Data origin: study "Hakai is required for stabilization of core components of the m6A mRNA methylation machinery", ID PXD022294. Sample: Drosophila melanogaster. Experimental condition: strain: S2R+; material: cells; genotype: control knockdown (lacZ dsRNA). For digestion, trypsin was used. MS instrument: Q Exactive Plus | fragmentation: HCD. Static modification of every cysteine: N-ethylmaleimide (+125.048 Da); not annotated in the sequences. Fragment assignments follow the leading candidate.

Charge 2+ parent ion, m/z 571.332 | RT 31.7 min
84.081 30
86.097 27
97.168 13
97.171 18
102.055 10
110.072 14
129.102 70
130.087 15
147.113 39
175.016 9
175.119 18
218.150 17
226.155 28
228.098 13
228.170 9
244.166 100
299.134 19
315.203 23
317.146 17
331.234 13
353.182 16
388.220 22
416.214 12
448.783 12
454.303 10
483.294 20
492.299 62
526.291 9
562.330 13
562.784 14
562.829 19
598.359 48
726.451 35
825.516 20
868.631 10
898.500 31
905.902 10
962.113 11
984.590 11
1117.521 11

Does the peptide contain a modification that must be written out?
Nope.

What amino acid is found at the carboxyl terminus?
K, lysine.

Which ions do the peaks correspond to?
147.113 y1 +K | 244.166 y2 +P | 315.203 y3 +A | 598.359 y6 +PSV | 726.451 y7 +K | 825.516 y8 +V | 448.783 y9++ +A | 492.299 y10++ +S | 317.146 b4 | 416.214 b5 +V | 898.500 b10 | 129.102 y1-H2O | 130.087 y1-NH3 | 226.155 y2-H2O | 483.294 y5-H2O | 228.098 b3-H2O | 299.134 b4-H2O | 388.220 a5 | 562.330 p-H2O++ | 228.170 int. VK | 84.081 immonium K-NH3

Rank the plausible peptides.
GTSAVKPSVAPK (confidence 0.99)

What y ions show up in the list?
y1, y2, y3, y6, y7, y8, y9 and y10.

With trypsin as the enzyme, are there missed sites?
No, none.